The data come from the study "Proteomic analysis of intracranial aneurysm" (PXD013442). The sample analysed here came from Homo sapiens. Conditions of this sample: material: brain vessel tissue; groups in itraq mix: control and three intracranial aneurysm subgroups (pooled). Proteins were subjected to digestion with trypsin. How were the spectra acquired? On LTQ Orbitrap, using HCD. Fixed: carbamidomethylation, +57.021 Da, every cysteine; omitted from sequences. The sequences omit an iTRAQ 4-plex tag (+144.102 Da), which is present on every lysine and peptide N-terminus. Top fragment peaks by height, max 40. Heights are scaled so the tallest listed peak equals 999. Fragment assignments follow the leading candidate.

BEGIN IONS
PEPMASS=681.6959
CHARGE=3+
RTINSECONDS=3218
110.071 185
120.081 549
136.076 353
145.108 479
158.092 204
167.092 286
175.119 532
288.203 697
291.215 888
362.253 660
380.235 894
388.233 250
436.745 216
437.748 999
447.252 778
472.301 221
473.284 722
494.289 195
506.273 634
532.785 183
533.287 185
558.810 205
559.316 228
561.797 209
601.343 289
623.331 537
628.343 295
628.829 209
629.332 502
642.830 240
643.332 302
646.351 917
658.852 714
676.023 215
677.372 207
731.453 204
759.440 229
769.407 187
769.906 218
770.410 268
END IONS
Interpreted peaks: y_1 = 175.12, y_2 = 288.20, y_5 = 559.32, y_6 = 646.35, y_7 = 759.44, y_13++ = 769.41, b_3 = 506.27, b_5++ = 447.25, b_7++ = 532.79, b_9++ = 642.83, y_1-NH3 = 158.09, y_6-H2O = 628.34, prec-NH3+++ = 676.02, int(DK) = 388.23, imm(F) = 120.08, imm(Y) = 136.08, intact tag = 145.11, b_7++ iso1 = 533.29, b_9++ iso1 = 643.33, y_13++ iso1 = 769.91, y_13++ iso2 = 770.41
Plausible peptides:
1. VFDKDGNGYISAAELR (near certain)
Modifications: only the fixed ones | Theoretical neutral mass: 2042.0676 Da | Matched intensity: 49% | Bonds covered: 8 of 15 | Taxon: Homo sapiens | Measured neutral mass: 2042.066 Da | Residues whose order the peaks leave open: V1-D3, K4-D5, G6-N7, G8-Y9, A12-E14